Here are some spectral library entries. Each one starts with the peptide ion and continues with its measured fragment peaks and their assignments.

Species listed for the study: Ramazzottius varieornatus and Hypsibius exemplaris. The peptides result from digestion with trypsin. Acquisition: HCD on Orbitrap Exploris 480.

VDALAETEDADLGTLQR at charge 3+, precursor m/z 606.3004
175.119 : 17 "y1",
180.549 : 11,
196.145 : 18,
197.129 : 16,
199.181 : 69,
214.155 : 37,
215.103 : 16 "b2",
224.141 : 23,
227.176 : 21,
242.151 : 21,
247.023 : 9,
286.141 : 27 "b3",
294.182 : 17,
300.156 : 10 "internal DAL",
303.177 : 18 "y2",
355.235 : 12,
387.273 : 13,
416.054 : 9,
416.264 : 15 "y3",
447.860 : 9,
470.268 : 13 "b5",
517.312 : 17 "y4",
556.319 : 17 "y5-H2O",
574.331 : 92 "y5",
597.847 : 73,
613.768 : 12,
629.237 : 9,
631.340 : 21,
682.341 : 18 "b7-H2O",
687.420 : 17 "y6",
700.356 : 11 "b7",
739.358 : 26,
745.385 : 100,
795.908 : 17,
802.448 : 27 "y7",
803.463 : 10,
837.841 : 11,
858.470 : 58,
873.489 : 15 "y8",
971.557 : 79,
1085.453 : 12,
1130.474 : 10 "b11"
Conf.: 0.99

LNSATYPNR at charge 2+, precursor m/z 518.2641
110.530 : 2,
129.102 : 4,
131.081 : 3,
131.119 : 3,
136.076 : 7 "imm. Y",
141.102 : 4,
147.113 : 4,
149.415 : 3,
157.061 : 3,
175.119 : 9 "y1",
182.916 : 2,
183.113 : 19,
200.140 : 7 "a2",
202.083 : 7 "internal NS",
211.108 : 20 "b2-NH3",
212.104 : 3 "internal PN",
228.134 : 31 "b2",
248.488 : 2,
273.118 : 3 "internal NSA",
280.129 : 4,
297.157 : 10 "b3-H2O",
298.140 : 4 "b3-NH3",
315.165 : 9 "b3",
341.181 : 9,
356.154 : 3,
361.320 : 2,
368.197 : 3,
369.186 : 16 "y3-NH3",
378.719 : 4,
386.214 : 51 "y3",
395.697 : 7 "y7-H2O 2+",
452.722 : 3,
500.274 : 3,
532.249 : 3 "y4-NH3",
549.278 : 26 "y4",
632.311 : 3,
633.297 : 3,
647.377 : 2,
650.327 : 63,
721.365 : 33 "y6",
775.345 : 3,
790.385 : 10 "y7-H2O",
808.201 : 3,
808.255 : 2,
808.395 : 100 "y7",
818.387 : 4,
888.407 : 3,
905.423 : 8,
922.435 : 25 "y8",
933.411 : 4
Conf.: 0.99

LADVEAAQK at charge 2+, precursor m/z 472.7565
101.071 : 6 "imm. Q",
110.239 : 3,
129.102 : 10 "y1-H2O",
130.087 : 6 "y1-NH3",
147.113 : 11 "y1",
157.134 : 100 "a2",
174.487 : 3,
185.128 : 48 "b2",
187.072 : 3 "internal AD",
187.108 : 13 "internal DV-CO",
200.103 : 4 "internal AQ",
213.122 : 4,
215.103 : 5 "internal DV",
228.169 : 3,
229.118 : 4 "internal VE",
240.136 : 6,
246.181 : 4,
257.160 : 7 "y2-H2O",
258.145 : 14 "y2-NH3",
271.142 : 3 "internal AAQ",
272.125 : 4 "internal EAA",
275.173 : 14 "y2",
286.139 : 3 "internal ADV",
300.155 : 30 "b3",
306.628 : 3,
334.625 : 2,
338.714 : 3,
344.145 : 9 "internal DVE",
346.208 : 17 "y3",
371.228 : 4,
415.180 : 19 "internal ADVE",
417.247 : 27 "y4",
440.186 : 3,
463.261 : 6,
463.757 : 4 "p-H2O 2+",
486.218 : 15,
528.279 : 5 "y5-H2O",
529.276 : 3,
546.287 : 36 "y5",
557.253 : 5,
574.301 : 4,
645.355 : 29 "y6",
697.382 : 3,
743.363 : 9 "y7-NH3",
760.385 : 97 "y7",
831.420 : 63 "y8"
Conf.: 0.99

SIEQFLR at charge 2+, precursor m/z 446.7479
116.477 : 6,
120.081 : 8 "imm. F",
136.076 : 6,
152.108 : 6,
173.129 : 100 "a2",
175.120 : 9 "y1",
201.123 : 8 "b2",
243.501 : 5,
288.205 : 10 "y2",
435.267 : 8 "y3",
563.331 : 13 "y4",
692.374 : 75 "y5"
Conf.: 0.98

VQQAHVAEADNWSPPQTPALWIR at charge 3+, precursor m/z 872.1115
185.092 : 3 "internal SP",
226.120 : 5 "internal PQ",
228.135 : 5 "b2",
288.202 : 2 "y2",
301.120 : 2,
323.169 : 3 "internal PPQ",
327.167 : 3 "internal PQT",
378.230 : 2 "y6 2+",
424.221 : 5 "internal PPQT",
427.230 : 2 "b4",
474.281 : 3 "y3",
525.253 : 3 "b10 2+",
532.305 : 3 "y9-H2O 2+",
536.293 : 3 "a5",
541.313 : 13 "y9 2+",
564.291 : 7 "b5",
567.824 : 1,
580.831 : 4 "y10-H2O 2+",
582.279 : 2 "b11 2+",
582.776 : 3,
587.363 : 2 "y4",
589.838 : 100 "y10 2+",
633.358 : 4 "y11 2+",
635.365 : 2 "a6",
645.791 : 2,
652.809 : 2,
661.313 : 2,
663.360 : 12 "b6",
675.322 : 4 "b12 2+",
675.809 : 1,
696.332 : 2,
705.382 : 2,
710.318 : 2 "b13-NH3 2+",
734.395 : 4 "b7",
755.458 : 22 "y6",
856.507 : 12 "y7",
863.437 : 9 "b8",
934.475 : 5 "b9",
936.433 : 2,
967.534 : 2 "y8-NH3",
984.570 : 5 "y8",
985.557 : 2,
1049.502 : 8 "b10",
1081.618 : 33 "y9",
1135.574 : 2,
1146.522 : 2 "b11-NH3",
1161.644 : 2 "y10-NH3",
1163.240 : 2,
1163.543 : 17 "b11",
1178.669 : 61 "y10",
1265.704 : 13 "y11",
1272.589 : 2,
1289.587 : 7,
1307.604 : 5,
1321.643 : 2,
1322.624 : 2,
1349.630 : 7 "b12",
1391.647 : 2,
1401.614 : 3,
1408.648 : 2,
1418.652 : 11 "b13-H2O",
1419.646 : 12 "b13-NH3",
1420.629 : 5,
1436.658 : 15 "b13"
Conf.: 0.99

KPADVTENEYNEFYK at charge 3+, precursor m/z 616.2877
159.077 : 7,
159.091 : 8,
181.061 : 7,
203.104 : 10 "internal TE-CO",
213.087 : 7 "internal TE-H2O",
216.098 : 11 "internal EN-CO",
226.082 : 31 "internal EN-H2O",
226.155 : 7 "b2",
231.098 : 8 "internal TE",
244.093 : 52 "internal EN",
278.114 : 14 "internal YN",
279.182 : 9 "b3-H2O",
283.145 : 11,
284.124 : 28 "internal PAD",
297.667 : 16 "b6-H2O 2+",
310.177 : 55 "y2",
344.123 : 8,
345.141 : 7 "internal TEN",
355.197 : 10,
362.190 : 7 "b7-H2O 2+",
383.194 : 22 "internal PADV",
391.163 : 27 "internal NEF",
394.207 : 10 "b4-H2O",
407.156 : 19 "internal NEY",
412.219 : 35 "b4",
428.218 : 8 "b8 2+",
455.155 : 7,
457.169 : 8,
457.243 : 50 "y3",
466.223 : 7,
483.290 : 8 "a5",
484.236 : 13,
511.288 : 77 "b5",
518.186 : 7,
535.735 : 7,
536.214 : 8,
554.228 : 7 "internal YNEF",
568.286 : 14,
569.281 : 7,
586.287 : 27 "y4",
594.324 : 38 "b6-H2O",
595.321 : 14,
612.335 : 55 "b6",
683.308 : 19 "y5-NH3",
700.331 : 100 "y5",
711.305 : 7,
723.372 : 13 "b7-H2O",
741.378 : 65 "b7",
837.418 : 8 "b8-H2O",
838.387 : 10 "b8-NH3",
846.354 : 8,
855.423 : 38 "b8",
863.393 : 99 "y6",
867.880 : 7,
966.449 : 7 "b9-H2O",
967.441 : 16 "b9-NH3",
974.424 : 14 "y7-H2O",
984.461 : 37 "b9",
992.441 : 29 "y7",
1002.424 : 13,
1089.442 : 9 "y8-NH3",
1106.479 : 27 "y8",
1117.443 : 7,
1218.490 : 7 "y9-NH3"
Conf.: 0.99